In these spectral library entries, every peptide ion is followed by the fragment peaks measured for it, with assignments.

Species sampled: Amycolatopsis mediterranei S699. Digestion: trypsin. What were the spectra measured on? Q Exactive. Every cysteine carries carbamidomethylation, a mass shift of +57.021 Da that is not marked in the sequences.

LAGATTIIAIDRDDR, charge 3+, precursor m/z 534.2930
1127.6017 (163)
1083.5923 (218)
1012.5536 (84)
823.3859 (155)
820.4391 (73)
744.3936 (627) <y14^2>
724.3188 (69)
708.8743 (1000) <y13^2>
700.3526 (319)
690.8226 (259)
680.3690 (130) <y12^2>
664.8251 (164)
656.8521 (177)
647.3131 (81)
644.8449 (301) <y11^2>
606.3303 (82)
594.3249 (160) <y10^2>
591.2797 (338)
590.7683 (396)
542.3007 (72)
290.1452 (566) <y2>
289.1856 (68)
247.1428 (81)
242.1478 (84) <b3>
230.1129 (149) <int. GAT>
221.0904 (166)
219.1485 (70)
210.0247 (286)
203.0662 (134)
193.0968 (817)
185.1278 (418) <b2>
178.0524 (407)
175.1186 (545) <y1>
173.1278 (250)
159.0911 (150)
157.1331 (777) <a2>
147.1122 (177)
136.0752 (712)
129.1019 (237)
120.0803 (198)
Confidence: 99%